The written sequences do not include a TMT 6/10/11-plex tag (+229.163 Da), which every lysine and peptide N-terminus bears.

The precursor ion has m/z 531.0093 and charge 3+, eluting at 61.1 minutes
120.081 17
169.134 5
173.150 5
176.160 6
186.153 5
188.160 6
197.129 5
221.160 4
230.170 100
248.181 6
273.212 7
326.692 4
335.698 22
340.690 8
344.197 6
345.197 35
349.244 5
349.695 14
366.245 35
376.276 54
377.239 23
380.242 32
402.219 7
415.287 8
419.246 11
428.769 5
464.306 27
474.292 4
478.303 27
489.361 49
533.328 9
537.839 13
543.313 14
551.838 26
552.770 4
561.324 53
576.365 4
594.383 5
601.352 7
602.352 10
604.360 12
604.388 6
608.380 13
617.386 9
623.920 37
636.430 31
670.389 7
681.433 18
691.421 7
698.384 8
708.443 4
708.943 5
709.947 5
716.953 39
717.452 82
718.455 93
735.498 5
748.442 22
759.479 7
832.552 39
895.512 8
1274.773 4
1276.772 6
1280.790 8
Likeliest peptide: DGKPVFLK
Confidence in the match: confident, 99%
Formula: C67[13C]12H130N13[15N]3O17
Theoretical neutral mass: 1590.0113 Da
Matched intensity: 42%
Cleavages seen: 7 of 7
Marked peaks: 376.276 (y1); 489.361 (y2); 636.430 (y3); 735.498 (y4); 832.552 (y5); 623.920 (y7++); 345.197 (b1); 402.219 (b2); 759.479 (b3); 380.242 (b3++); 428.769 (b4++); 478.303 (b5++); 551.838 (b6++); 608.380 (b7++); 344.197 (int PVF); 120.081 (Imm-F); 230.170 (cleaved tag)

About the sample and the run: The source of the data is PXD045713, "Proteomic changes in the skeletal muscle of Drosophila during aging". The origin of the sample is Drosophila melanogaster. Sample details: run type: fraction series; strain: w1118; material: thorax (skeletal muscle), male; mixed conditions: age 1 week and 8 weeks; fraction: 5. The sample was digested using trypsin. Instrument and fragmentation method: Orbitrap Fusion, HCD.